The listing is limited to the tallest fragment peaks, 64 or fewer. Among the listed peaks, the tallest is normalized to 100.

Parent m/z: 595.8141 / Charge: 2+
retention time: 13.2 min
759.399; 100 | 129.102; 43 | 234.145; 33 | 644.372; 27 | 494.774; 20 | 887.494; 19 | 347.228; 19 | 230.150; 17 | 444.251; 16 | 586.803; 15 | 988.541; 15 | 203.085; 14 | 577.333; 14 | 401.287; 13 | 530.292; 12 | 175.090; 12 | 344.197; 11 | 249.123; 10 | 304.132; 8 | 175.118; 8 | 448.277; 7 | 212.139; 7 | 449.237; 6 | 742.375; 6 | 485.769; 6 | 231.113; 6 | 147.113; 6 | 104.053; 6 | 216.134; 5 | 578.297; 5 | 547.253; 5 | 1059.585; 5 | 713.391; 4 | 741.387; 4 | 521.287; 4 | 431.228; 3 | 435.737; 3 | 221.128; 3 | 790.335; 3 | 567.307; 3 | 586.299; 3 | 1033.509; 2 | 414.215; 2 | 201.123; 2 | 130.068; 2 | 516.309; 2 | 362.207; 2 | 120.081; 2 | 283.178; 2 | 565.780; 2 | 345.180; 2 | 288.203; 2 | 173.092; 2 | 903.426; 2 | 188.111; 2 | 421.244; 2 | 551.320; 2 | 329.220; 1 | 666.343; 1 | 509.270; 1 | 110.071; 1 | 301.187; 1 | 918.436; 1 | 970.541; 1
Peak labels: y1 175.118 | y2 288.203 | y3 401.287 | y4 516.309 | y6 644.372 | y7 759.399 | y8 887.494 | y8^2 444.251 | y9 988.541 | y9^2 494.774 | y10 1059.585 | y10^2 530.292 | b2 203.085 | b3 304.132 | b5 547.253 | b8 790.335 | b9 903.426 | y7-H2O 741.387 | y7-NH3 742.375 | y8-NH3^2 435.737 | y9-H2O^2 485.769 | y10-H2O^2 521.287 | b4-H2O 414.215 | a2 175.090 | p-H2O^2 586.803 | internal-AT 173.092 | internal-TK-H2O 212.139 | internal-TK 230.150 | internal-ATK-H2O 283.178 | internal-ATK 301.187 | immonium M 104.053
Best hit: MATKN[Deamidated]GADIIR
Confidence in the match: confident, 99%
Molecular formula: C49H87N15O17S
Precursor error: +1.0 ppm
Intensity explained: 63%
Backbone bonds with an ion: 9 of 10
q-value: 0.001
From protein: Large ribosomal subunit protein bL34 (rpmH, B2URJ7)
Location: 23-33
Measured neutral mass: 1189.614 Da

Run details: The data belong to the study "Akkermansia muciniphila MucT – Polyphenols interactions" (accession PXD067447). Derived from Akkermansia muciniphila ATCC BAA-835. The protein sample was treated with trypsin for digestion. The instrument in this experiment was Orbitrap Exploris 480; ions were fragmented by HCD.